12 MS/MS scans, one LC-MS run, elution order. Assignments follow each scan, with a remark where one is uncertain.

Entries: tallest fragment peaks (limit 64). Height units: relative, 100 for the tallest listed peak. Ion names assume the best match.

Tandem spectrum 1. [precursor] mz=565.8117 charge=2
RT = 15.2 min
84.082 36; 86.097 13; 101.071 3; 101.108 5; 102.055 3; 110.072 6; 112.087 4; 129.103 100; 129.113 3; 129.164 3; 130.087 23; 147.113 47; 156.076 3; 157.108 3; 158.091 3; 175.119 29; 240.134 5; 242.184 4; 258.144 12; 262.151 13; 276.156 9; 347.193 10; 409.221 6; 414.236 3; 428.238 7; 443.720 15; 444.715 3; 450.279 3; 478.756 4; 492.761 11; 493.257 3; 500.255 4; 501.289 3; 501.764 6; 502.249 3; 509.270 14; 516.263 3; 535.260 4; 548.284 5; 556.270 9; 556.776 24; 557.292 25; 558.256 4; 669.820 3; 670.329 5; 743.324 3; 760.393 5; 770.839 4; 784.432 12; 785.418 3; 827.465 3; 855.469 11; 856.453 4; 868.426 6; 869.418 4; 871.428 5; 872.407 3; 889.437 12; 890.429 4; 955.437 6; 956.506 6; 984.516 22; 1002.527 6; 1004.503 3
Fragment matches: y1 = 147.11; y2 = 276.16; y3 = 347.19; y6 = 760.39; y7 = 889.44; y8²⁺ = 509.27; b2 = 242.18; b6 = 784.43; b7 = 855.47; b7²⁺ = 428.24; b8 = 984.52; b8²⁺ = 492.76; y1-H2O = 129.10; y1-NH3 = 130.09; y2-H2O = 258.14; y7-H2O = 871.43; y7-NH3 = 872.41; Imm-K-NH3 = 84.08; Imm-L/I = 86.10; Imm-Q = 101.07; Imm-K = 101.11; Imm-E = 102.06; Imm-R-NH3 = 112.09; Imm-R = 129.11
Rank 1: LKERQEAEK (99%)

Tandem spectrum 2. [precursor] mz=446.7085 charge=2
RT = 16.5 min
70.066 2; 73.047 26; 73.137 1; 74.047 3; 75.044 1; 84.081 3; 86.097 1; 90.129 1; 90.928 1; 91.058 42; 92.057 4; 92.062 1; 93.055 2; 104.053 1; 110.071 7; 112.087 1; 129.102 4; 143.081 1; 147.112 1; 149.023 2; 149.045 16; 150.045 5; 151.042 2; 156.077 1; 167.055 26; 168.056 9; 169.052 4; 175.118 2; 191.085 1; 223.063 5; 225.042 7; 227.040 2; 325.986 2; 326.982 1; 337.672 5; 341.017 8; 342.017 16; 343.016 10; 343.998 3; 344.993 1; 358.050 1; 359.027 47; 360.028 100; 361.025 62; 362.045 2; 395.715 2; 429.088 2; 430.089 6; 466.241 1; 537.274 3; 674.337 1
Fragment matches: y1 = 175.12; y3 = 466.24; y4 = 537.27; y5 = 674.34; y5²⁺ = 337.67; a2 = 191.09; Imm-M = 104.05; Imm-H = 110.07; Imm-R-NH3 = 112.09
Rank 1: SMHAYQR (90%)

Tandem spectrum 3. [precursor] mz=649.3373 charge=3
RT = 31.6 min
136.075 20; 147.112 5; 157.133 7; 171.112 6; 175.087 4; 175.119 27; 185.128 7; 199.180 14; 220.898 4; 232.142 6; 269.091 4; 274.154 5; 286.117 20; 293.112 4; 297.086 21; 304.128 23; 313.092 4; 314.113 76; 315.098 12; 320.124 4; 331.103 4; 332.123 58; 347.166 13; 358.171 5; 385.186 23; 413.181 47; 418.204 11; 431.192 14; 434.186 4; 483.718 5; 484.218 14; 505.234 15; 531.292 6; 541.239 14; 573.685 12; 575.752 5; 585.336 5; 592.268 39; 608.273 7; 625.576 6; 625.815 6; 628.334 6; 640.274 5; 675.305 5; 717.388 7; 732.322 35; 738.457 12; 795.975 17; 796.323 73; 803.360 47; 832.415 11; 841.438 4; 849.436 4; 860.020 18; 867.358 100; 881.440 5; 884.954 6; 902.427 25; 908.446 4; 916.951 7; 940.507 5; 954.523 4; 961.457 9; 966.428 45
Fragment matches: y1 = 147.11; y6 = 717.39; y14²⁺ = 881.44; b2 = 185.13; b7 = 841.44; b8 = 954.52; y5-NH3 = 585.34; y14-CH4SO²⁺ = 849.44; y15-NH3²⁺ = 908.45; a2 = 157.13
Rank 1: IAELREELQM[+15.9949]DQQAKK (90%)

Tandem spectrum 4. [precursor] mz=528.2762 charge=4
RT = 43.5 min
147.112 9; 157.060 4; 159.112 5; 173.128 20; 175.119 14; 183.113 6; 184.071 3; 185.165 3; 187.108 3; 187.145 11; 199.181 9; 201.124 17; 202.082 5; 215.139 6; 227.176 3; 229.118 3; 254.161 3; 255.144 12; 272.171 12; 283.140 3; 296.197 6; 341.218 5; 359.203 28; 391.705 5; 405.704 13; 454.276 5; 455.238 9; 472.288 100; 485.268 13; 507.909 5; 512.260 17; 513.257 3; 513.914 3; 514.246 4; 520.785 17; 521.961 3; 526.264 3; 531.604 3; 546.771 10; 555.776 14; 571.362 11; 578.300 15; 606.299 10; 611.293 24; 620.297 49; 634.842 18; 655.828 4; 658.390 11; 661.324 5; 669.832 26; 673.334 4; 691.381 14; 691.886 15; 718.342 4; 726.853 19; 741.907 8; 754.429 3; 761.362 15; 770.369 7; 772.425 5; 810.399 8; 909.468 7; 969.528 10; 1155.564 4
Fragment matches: y1 = 175.12; y2 = 272.17; y3 = 359.20; y4 = 472.29; y5 = 571.36; y6 = 658.39; y7 = 772.43; b2 = 254.16; b7 = 810.40; b7²⁺ = 405.70; b8 = 909.47; b8²⁺ = 455.24; b9²⁺ = 512.26; b10²⁺ = 555.78; b11²⁺ = 620.30; b12²⁺ = 669.83; b13²⁺ = 726.85; b14²⁺ = 770.37; b14³⁺ = 513.91; y2-NH3 = 255.14; y4-H2O = 454.28; b10-H2O²⁺ = 546.77; b11-H2O²⁺ = 611.29; b12-NH3²⁺ = 661.32; b13-NH3²⁺ = 718.34; b14-H2O²⁺ = 761.36; internal-SV-CO = 159.11; internal-LS-CO = 173.13; internal-LS-H2O = 183.11; internal-NS-H2O = 184.07; internal-SV = 187.11; internal-LS = 201.12; internal-NS = 202.08; internal-EV = 229.12; internal-PGQ = 283.14; b14³⁺ iso1 = 514.25
Rank 1: RPGQSFHVNSEVNSVLSPR (99%)

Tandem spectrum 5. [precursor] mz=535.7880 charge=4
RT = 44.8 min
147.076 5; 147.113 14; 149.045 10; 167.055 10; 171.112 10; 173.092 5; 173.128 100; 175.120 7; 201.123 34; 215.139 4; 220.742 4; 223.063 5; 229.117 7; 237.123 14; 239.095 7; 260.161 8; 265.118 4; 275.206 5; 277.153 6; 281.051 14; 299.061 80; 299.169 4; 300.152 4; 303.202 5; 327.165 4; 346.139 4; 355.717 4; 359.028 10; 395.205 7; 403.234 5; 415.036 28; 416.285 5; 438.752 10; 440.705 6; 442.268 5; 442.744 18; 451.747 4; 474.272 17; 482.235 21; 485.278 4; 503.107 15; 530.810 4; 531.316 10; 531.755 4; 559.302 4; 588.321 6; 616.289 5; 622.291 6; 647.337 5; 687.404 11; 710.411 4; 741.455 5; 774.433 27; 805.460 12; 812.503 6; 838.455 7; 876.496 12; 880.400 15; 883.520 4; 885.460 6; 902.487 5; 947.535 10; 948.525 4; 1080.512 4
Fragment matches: y1 = 147.11; y2 = 275.21; y7 = 805.46; y7²⁺ = 403.23; y8 = 876.50; y8²⁺ = 438.75; y9 = 947.54; y9²⁺ = 474.27; y10²⁺ = 530.81; y11²⁺ = 588.32; y16²⁺ = 838.46; y16³⁺ = 559.30; y18³⁺ = 647.34; b2 = 201.12; b10 = 1080.51; y8-CH4SO = 812.50; y9-CH4SO²⁺ = 442.27; b10-H2O²⁺ = 531.76; a2 = 173.13; internal-DIA = 300.15
Rank 1: SLTYKESGVDIAAGNM[+15.9949]LVKK (90%)

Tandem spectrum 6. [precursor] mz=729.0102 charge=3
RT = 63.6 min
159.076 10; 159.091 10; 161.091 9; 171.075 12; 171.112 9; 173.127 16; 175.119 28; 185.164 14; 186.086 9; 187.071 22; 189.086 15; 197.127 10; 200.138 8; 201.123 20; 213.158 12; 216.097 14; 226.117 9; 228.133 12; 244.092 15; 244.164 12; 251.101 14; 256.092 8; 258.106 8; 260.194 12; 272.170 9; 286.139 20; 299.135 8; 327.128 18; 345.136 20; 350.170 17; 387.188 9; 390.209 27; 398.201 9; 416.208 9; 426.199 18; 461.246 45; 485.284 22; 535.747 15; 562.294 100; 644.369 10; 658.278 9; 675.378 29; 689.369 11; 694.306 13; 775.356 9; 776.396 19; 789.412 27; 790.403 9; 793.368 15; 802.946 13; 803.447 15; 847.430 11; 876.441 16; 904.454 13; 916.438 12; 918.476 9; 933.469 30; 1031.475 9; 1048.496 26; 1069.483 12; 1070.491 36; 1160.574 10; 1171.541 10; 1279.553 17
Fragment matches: y1 = 175.12; y3 = 390.21; y4 = 461.25; y5 = 562.29; y6 = 675.38; y7 = 789.41; y8 = 876.44; y9 = 933.47; y10 = 1048.50; y12 = 1279.55; b3 = 244.09; b4 = 345.14; b7 = 694.31; b8 = 793.37; y9-NH3 = 916.44; y10-NH3 = 1031.48; b4-H2O = 327.13; b5-H2O = 426.20; b8-H2O = 775.36; a3 = 216.10; internal-AS = 159.08; internal-TV-CO = 173.13; internal-VI-CO = 185.16; internal-NL-CO = 200.14; internal-TV = 201.12; internal-VI = 213.16; internal-NL = 228.13; internal-SY = 251.10; internal-VSY = 350.17
Rank 1: AGDTVSYVICQDGSNLTASQR (99%)

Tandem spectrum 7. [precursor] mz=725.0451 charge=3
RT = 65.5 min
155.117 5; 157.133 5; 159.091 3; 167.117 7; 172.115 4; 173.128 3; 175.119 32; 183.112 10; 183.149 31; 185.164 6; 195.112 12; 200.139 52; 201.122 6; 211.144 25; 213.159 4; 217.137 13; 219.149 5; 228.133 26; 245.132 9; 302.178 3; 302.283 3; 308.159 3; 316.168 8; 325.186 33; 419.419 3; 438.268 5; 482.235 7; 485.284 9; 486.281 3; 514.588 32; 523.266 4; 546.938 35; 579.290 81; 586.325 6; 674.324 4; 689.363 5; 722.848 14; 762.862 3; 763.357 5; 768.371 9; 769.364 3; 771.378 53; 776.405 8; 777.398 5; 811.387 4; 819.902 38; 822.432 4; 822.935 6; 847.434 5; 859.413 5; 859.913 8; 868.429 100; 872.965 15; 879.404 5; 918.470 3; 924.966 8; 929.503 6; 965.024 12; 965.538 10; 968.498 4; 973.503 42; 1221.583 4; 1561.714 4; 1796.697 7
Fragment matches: y1 = 175.12; y6 = 768.37; y12²⁺ = 674.32; y13²⁺ = 722.85; y14²⁺ = 771.38; y15²⁺ = 819.90; y16²⁺ = 868.43; y17²⁺ = 924.97; y18²⁺ = 973.50; b2 = 228.13; b3 = 325.19; b4 = 438.27; y14-NH3²⁺ = 762.86; y15-NH3²⁺ = 811.39; y16-H2O²⁺ = 859.41; y16-NH3²⁺ = 859.91; b3-NH3 = 308.16; a2 = 200.14; internal-PP-CO = 167.12; internal-LP-CO = 183.15; internal-PP = 195.11; internal-LP = 211.14; internal-LM-CO = 217.14; internal-LM = 245.13; internal-LMA = 316.17; y14-NH3²⁺ iso1 = 763.36
Rank 1: NLPLPPPPPPRGGDLMAYDR (90%)

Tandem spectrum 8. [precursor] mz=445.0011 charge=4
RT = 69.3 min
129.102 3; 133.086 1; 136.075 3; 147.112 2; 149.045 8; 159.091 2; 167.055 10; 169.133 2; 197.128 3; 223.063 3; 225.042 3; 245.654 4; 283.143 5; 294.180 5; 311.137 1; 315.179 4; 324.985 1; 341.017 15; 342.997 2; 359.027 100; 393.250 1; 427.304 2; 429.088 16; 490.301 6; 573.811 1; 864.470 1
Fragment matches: y1 = 147.11; y2 = 294.18; y3 = 393.25; y3²⁺ = 197.13; y4 = 490.30; y4²⁺ = 245.65; b2 = 311.14; y1-H2O = 129.10; a2 = 283.14; Imm-Y = 136.08; Imm-W = 159.09
Rank 1: FYWGHKEILIPVFK (90%)

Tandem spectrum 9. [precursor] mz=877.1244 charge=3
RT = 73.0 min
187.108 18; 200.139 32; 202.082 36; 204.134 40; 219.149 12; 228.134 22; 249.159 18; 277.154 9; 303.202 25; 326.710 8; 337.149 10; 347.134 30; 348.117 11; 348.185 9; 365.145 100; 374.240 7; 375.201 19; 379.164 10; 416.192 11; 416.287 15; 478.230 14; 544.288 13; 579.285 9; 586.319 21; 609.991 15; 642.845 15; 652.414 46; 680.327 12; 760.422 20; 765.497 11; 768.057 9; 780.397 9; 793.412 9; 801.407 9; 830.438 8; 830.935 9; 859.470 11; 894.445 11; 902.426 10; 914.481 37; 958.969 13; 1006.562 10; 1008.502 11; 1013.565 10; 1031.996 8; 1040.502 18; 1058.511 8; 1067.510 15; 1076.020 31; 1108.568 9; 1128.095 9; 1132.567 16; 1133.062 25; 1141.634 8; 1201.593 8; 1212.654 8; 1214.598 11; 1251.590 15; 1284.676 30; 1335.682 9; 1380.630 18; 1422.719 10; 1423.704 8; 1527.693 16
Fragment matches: y6 = 652.41; y6²⁺ = 326.71; y7 = 765.50; y20²⁺ = 1128.10; b3 = 375.20; y15-H2O²⁺ = 859.47; a2 = 219.15
Rank 1: VFQGNSNFRDPVQNNFIPPIVAR (60%); or anything else (40%)
Likely also present: NLFEDQNTLTSICEK, 2+, precursor 877.92. Ions: b2 = 228.13; y3 = 379.16; y6 = 680.33; y7 = 793.41; y9 = 1008.50; y11 = 1251.59; y12 = 1380.63; y13 = 1527.69

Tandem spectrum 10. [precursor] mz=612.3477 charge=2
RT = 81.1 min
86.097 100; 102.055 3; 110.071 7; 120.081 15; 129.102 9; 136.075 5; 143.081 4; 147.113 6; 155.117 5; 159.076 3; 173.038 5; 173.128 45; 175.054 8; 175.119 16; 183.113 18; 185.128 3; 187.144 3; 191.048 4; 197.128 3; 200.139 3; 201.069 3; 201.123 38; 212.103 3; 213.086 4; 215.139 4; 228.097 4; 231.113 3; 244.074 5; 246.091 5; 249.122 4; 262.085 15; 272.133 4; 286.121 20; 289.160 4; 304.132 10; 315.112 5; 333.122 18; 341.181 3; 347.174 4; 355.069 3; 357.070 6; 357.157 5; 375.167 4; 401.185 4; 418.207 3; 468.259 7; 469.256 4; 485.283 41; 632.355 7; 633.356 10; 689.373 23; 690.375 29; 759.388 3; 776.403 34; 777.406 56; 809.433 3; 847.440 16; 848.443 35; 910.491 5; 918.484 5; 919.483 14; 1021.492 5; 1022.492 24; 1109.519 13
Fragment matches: y1 = 147.11; y7 = 809.43; y8 = 910.49; b2 = 201.12; y1-H2O = 129.10; y2-H2O = 200.14; b2-H2O = 183.11; a2 = 173.13; Imm-L/I = 86.10; Imm-Y = 136.08
Rank 1: SLLTDYISLAK (90%)

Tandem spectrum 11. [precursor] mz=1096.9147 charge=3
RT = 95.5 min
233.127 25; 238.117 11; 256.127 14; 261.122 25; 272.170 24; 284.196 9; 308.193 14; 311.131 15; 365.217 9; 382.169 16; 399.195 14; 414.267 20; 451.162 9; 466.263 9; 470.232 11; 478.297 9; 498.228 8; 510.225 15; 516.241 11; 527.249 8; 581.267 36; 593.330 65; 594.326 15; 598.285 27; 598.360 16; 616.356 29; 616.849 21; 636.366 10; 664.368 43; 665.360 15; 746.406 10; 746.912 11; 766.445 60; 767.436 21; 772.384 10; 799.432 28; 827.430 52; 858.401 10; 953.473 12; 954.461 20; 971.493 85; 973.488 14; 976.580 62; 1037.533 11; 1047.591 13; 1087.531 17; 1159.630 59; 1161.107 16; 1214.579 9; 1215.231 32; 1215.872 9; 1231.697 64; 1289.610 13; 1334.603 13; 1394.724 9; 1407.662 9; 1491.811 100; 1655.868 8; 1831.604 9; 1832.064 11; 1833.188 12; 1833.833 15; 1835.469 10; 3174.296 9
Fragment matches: y4 = 414.27; y6 = 598.36; y8 = 766.45; y10 = 976.58; y13 = 1231.70; y13²⁺ = 616.36; y15 = 1491.81; y15²⁺ = 746.41; y23²⁺ = 1159.63; b4 = 399.20; b5 = 527.25; b6 = 598.29; b8 = 858.40; b9 = 971.49; b3-NH3 = 311.13; b4-NH3 = 382.17; b5-NH3 = 510.23; b6-NH3 = 581.27; b9-H2O = 953.47; b9-NH3 = 954.46; internal-PY-CO = 233.13; internal-PSA-H2O = 238.12; internal-PSA = 256.13; internal-PY = 261.12; internal-LGL = 284.20; internal-IPP = 308.19; internal-PPLG = 365.22; internal-PSAPL = 466.26; internal-PPLGL = 478.30; internal-PYPSA = 516.24; internal-PPLGLD = 593.33; y15²⁺ iso1 = 746.91
Rank 1: QQAAQAPYIPPLGLDAYPYPSAPLPAPSPGLK (90%)

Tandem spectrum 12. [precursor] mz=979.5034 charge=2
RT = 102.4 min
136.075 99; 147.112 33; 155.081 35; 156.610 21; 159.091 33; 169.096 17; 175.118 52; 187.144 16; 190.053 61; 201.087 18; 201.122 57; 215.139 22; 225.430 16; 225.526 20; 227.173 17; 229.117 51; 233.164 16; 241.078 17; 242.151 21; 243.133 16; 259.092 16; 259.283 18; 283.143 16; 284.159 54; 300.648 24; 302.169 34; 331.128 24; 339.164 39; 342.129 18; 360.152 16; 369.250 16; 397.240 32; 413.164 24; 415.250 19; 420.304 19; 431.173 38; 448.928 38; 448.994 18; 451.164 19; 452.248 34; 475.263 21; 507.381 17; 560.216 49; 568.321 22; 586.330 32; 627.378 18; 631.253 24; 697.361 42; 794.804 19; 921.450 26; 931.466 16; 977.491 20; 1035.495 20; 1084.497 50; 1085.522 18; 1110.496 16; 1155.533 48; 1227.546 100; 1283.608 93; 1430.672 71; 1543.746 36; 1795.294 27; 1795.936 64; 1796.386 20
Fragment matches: y1 = 175.12; y5 = 475.26; y9 = 921.45; y10 = 1084.50; y11 = 1155.53; y13 = 1283.61; y14 = 1430.67; y15 = 1543.75; b2 = 201.12; b3 = 302.17; b4 = 415.25; b3-H2O = 284.16; b4-H2O = 397.24; Imm-Y = 136.08
Rank 1: ISTILFGAAYTCLEAATGR (99%)

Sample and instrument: The sample was taken from Homo sapiens. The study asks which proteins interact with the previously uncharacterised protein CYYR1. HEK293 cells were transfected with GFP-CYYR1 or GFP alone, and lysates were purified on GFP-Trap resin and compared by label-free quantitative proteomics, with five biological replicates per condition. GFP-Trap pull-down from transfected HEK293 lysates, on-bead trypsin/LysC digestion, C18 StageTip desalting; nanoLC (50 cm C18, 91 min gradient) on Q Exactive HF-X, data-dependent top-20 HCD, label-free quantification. For digestion, trypsin was used. Setup: Q Exactive HF-X, HCD.